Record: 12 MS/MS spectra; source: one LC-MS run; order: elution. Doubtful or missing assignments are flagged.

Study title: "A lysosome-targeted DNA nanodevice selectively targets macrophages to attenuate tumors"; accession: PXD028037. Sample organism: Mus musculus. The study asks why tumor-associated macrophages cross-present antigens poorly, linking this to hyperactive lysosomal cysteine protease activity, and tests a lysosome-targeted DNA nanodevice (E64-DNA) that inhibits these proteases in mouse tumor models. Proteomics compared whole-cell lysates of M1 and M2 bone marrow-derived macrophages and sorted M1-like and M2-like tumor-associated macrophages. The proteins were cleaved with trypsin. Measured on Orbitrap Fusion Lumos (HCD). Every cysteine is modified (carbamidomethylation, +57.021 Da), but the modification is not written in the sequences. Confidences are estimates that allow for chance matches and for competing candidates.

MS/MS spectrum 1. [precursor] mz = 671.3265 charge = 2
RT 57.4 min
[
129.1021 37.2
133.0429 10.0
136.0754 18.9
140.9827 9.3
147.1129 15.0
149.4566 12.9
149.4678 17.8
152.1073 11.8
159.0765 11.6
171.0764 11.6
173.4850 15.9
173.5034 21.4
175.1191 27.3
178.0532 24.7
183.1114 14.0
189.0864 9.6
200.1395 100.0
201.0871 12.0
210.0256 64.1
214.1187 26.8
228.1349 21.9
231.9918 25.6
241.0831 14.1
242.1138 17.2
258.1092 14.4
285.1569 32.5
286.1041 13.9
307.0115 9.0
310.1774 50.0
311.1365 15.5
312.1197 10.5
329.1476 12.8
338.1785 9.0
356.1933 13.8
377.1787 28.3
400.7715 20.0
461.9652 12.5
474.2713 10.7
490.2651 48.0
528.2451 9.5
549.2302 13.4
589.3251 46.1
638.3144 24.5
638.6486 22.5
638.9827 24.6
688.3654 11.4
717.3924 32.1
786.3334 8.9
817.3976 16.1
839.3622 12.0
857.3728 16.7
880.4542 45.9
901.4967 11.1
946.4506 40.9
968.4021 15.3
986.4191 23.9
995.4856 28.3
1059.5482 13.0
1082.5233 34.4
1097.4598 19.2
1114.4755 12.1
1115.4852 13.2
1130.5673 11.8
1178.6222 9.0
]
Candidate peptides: unidentified
Neutral mass: 1340.638 Da
Several fragments fit a peptide of similar m/z: ASTSDYQVISDR, 2+, precursor 671.32. Ions: b2 159.0765, y1 175.1191, y3 377.1787, y4 490.2651, y6 717.3924, y7 880.4542, y8 995.4856

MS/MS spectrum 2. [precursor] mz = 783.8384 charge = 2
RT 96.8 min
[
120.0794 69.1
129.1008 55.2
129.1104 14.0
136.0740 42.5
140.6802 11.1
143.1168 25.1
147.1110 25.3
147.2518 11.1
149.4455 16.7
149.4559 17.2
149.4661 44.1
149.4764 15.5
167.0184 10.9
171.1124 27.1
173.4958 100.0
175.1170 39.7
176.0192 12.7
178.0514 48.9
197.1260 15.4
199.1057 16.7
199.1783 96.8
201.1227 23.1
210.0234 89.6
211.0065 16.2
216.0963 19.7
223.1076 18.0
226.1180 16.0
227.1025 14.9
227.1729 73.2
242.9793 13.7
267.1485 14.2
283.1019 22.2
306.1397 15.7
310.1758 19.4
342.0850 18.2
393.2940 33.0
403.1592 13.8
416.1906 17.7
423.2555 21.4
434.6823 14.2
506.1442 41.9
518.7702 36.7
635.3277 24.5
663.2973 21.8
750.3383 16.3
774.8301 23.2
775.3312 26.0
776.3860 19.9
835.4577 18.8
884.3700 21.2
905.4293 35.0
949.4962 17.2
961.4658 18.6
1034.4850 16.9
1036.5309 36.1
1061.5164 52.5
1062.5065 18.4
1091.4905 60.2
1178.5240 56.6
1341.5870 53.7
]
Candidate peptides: unknown
Neutral mass: 1565.662 Da

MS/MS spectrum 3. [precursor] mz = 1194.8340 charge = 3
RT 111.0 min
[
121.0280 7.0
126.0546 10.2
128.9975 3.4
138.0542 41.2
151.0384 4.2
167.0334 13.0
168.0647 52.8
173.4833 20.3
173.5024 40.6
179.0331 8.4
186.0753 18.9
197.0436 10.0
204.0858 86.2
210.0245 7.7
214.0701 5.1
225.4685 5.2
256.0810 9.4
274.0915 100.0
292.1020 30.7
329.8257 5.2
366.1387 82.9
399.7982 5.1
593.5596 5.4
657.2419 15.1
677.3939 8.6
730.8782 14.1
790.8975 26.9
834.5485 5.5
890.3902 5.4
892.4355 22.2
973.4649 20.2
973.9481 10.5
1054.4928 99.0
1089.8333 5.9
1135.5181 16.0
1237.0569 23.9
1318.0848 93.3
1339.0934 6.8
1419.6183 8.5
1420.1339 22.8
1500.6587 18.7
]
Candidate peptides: unknown
Neutral mass: 3581.480 Da

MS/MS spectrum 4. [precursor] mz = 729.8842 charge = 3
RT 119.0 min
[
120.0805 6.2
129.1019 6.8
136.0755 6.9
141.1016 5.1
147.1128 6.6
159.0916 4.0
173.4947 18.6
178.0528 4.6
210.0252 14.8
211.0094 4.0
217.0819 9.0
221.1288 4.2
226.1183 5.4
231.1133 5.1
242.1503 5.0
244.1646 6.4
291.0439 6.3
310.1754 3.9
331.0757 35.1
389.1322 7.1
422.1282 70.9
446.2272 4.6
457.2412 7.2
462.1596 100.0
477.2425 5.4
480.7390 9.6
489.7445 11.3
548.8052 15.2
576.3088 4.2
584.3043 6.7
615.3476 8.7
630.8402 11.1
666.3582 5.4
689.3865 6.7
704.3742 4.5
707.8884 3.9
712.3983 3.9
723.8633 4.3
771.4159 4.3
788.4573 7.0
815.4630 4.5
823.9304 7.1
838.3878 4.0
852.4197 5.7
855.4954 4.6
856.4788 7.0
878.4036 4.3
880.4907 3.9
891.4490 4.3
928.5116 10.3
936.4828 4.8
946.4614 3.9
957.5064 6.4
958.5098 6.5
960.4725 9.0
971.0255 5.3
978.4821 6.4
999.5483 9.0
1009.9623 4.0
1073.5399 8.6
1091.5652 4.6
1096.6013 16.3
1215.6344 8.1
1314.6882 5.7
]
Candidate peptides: none found
Neutral mass: 2186.631 Da

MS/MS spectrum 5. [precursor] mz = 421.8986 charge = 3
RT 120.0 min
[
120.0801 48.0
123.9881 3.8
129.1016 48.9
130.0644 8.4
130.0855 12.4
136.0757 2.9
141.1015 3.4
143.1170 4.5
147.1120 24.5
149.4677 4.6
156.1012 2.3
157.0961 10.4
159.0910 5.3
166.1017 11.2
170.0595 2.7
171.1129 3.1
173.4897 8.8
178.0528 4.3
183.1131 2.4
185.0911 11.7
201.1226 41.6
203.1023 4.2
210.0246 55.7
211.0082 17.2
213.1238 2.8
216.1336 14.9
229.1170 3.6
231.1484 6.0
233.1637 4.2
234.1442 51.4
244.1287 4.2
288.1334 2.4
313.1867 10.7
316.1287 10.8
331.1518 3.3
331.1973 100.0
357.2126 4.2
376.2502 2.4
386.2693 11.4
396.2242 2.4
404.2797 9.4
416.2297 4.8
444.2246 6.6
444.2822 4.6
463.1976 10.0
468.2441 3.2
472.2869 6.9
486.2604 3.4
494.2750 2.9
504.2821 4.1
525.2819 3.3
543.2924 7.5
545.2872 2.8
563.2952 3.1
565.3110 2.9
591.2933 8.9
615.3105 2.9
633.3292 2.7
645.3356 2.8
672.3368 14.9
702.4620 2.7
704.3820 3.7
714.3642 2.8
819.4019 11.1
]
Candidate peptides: none found
Neutral mass: 1262.674 Da
Several fragments fit a peptide of similar m/z: DIKWEFIPSK, 3+, precursor 421.56. Ions: y1 147.1120, b2 229.1170, y2 234.1442, y3 331.1973, b3 357.2126, y4 444.2822, b4 543.2924, b5 672.3368, b6 819.4019

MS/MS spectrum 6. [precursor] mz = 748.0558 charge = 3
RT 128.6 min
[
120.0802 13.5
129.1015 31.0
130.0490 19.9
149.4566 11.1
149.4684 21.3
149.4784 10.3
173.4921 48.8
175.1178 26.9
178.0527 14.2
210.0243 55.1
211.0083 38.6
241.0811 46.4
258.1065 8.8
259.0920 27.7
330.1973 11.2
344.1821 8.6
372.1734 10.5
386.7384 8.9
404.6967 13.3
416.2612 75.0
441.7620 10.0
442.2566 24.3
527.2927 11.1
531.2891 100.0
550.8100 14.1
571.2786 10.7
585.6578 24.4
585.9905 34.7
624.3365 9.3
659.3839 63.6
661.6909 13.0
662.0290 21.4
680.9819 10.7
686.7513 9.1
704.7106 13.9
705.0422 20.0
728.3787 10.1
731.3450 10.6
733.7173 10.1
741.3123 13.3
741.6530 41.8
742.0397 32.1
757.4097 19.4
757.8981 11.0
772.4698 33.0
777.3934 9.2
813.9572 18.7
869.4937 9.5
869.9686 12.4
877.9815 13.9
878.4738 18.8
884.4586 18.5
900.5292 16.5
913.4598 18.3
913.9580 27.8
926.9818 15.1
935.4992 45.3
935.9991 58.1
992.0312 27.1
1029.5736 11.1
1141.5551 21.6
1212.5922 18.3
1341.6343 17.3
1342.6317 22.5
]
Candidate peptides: not identified
Neutral mass: 2241.146 Da

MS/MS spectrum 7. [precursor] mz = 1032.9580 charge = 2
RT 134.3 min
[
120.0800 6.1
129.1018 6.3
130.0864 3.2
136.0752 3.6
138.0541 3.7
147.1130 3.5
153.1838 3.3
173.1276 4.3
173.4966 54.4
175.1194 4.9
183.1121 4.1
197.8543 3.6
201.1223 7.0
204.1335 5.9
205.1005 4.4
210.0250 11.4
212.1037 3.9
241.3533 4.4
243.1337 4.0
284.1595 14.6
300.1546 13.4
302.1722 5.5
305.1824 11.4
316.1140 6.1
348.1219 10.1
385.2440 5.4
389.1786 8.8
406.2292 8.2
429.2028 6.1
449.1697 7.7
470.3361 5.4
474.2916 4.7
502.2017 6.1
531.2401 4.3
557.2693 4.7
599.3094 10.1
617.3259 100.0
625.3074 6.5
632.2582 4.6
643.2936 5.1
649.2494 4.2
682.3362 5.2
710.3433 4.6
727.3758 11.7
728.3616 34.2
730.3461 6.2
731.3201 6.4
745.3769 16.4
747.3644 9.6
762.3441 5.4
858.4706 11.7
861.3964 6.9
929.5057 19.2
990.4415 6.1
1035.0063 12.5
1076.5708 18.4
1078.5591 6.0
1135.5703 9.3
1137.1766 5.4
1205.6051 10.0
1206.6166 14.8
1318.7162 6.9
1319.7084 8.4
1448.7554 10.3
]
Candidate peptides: no peptide assigned
Neutral mass: 2063.901 Da
Several fragments fit a peptide of similar m/z: VTTMDAELEFAIQPNTTGK, 2+, precursor 1033.51. Ions: y1 147.1130, b2 201.1223, y2 204.1335, b3 302.1722, y3 305.1824, y4 406.2292, y6 617.3259, y8 858.4706, b8 861.3964, y9 929.5057, b9 990.4415, y10 1076.5708

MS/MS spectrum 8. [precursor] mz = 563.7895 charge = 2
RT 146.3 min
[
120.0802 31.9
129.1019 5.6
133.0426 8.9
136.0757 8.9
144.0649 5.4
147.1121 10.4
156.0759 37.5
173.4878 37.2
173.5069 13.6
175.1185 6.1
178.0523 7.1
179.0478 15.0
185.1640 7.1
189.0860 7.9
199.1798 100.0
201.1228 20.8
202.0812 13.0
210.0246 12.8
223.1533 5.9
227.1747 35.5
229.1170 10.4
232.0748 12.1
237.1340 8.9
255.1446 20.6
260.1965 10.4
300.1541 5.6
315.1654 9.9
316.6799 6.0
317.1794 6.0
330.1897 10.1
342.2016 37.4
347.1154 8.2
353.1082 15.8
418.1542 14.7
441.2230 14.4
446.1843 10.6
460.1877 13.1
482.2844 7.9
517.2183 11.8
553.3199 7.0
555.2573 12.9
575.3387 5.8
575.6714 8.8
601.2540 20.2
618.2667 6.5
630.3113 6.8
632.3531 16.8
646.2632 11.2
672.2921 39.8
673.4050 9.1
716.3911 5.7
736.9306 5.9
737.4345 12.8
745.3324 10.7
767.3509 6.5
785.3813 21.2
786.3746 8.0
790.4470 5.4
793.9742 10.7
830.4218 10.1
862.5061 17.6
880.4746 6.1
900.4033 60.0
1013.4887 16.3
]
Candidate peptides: no peptide assigned
Neutral mass: 1125.564 Da

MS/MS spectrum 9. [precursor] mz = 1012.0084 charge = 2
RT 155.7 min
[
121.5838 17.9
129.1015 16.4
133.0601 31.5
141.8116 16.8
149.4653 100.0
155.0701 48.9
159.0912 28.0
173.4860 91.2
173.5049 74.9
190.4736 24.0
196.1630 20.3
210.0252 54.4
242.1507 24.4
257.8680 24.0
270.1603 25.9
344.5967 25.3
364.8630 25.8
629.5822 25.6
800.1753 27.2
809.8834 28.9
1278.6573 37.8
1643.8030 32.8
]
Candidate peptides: no peptide assigned
Neutral mass: 2022.002 Da

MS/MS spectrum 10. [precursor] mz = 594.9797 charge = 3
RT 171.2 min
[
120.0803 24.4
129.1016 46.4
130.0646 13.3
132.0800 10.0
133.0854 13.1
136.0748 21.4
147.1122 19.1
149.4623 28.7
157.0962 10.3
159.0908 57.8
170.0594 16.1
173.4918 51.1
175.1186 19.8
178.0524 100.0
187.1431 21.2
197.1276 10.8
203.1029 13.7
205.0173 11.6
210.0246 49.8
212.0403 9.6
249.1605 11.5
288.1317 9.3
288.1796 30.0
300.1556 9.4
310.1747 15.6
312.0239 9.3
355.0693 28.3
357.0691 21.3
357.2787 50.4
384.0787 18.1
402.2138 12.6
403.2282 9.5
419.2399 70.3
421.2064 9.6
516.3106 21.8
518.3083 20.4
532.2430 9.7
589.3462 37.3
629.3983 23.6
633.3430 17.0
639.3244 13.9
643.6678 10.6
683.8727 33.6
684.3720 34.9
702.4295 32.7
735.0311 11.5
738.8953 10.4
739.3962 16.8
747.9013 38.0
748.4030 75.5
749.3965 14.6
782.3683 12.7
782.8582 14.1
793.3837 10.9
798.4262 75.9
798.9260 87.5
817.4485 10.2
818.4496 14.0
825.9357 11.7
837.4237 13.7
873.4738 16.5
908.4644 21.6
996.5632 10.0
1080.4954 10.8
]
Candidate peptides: unknown
Neutral mass: 1781.917 Da

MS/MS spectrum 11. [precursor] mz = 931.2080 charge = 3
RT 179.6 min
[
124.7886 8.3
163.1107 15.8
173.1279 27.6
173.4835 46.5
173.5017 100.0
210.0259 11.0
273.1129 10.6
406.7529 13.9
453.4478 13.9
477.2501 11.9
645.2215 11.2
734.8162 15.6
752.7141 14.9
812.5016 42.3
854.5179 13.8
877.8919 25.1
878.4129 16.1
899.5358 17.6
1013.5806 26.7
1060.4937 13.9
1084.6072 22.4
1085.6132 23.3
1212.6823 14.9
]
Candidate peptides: no confident match
Neutral mass: 2790.602 Da

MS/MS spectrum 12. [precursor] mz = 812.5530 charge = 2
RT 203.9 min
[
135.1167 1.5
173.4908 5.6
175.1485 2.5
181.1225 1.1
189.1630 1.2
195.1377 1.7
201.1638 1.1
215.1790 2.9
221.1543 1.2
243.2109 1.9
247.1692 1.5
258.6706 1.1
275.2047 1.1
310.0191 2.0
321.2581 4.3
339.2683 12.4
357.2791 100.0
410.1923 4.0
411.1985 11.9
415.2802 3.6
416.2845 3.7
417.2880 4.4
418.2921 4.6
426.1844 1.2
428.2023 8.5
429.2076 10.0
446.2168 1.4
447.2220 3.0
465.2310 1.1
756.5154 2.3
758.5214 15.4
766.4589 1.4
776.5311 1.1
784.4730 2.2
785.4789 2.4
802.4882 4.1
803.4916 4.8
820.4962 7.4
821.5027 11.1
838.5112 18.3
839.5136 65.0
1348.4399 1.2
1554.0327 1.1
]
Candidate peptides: no reliable match
Neutral mass: 1623.091 Da